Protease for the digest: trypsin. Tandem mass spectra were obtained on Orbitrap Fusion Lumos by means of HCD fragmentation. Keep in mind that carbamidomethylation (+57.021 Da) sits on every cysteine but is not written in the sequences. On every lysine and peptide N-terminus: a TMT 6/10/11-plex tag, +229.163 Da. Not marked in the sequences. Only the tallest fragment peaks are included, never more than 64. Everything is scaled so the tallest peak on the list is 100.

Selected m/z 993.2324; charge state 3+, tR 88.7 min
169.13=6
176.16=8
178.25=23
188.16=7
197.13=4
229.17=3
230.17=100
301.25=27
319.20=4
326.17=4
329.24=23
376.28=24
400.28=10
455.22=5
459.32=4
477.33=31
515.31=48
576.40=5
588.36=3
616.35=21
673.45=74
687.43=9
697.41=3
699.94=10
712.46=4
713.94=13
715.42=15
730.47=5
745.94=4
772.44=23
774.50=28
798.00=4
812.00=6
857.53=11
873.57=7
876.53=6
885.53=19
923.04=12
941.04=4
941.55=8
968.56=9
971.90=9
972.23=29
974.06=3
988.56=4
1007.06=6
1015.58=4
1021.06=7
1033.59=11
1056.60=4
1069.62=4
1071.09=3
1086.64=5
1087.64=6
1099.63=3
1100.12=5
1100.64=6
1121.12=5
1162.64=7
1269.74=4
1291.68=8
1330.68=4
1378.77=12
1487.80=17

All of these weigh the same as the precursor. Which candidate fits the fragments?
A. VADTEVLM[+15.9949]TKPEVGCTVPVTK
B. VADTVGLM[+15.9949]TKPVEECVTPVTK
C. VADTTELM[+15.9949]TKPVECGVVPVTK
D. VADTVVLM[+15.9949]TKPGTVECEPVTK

Option B. b and y ions matched in the spectrum: 10 for A, 19 for B, 8 for C and 10 for D.

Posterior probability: 99%
Fragment assignments:
- 169.13: int(PV-CO)
- 197.13: int(PV)
- 230.17: intact tag
- 301.25: a_1
- 326.17: int(PVE)
- 329.24: b_1
- 376.28: y_1
- 400.28: b_2
- 455.22: int(PVEE)
- 459.32: y_2-H2O
- 477.33: y_2
- 515.31: b_3
- 576.40: y_3
- 588.36: a_4
- 616.35: b_4
- 673.45: y_4
- 687.43: a_5
- 697.41: b_5-H2O
- 715.42: b_5
- 745.94: b_10(2+)
- 772.44: b_6
- 774.50: y_5
- 857.53: a_7
- 873.57: y_6
- 885.53: b_7
- 923.04: y_12(2+)
- 968.56: b_8-CH4SO
- 971.90: p-CH4SO(3+)
- 972.23: p-CH4SO(3+) isotope
- 1015.58: y_7-H2O
- 1033.59: y_7
- 1069.62: b_9-CH4SO
- 1162.64: y_8
- 1291.68: y_9
- 1487.80: y_11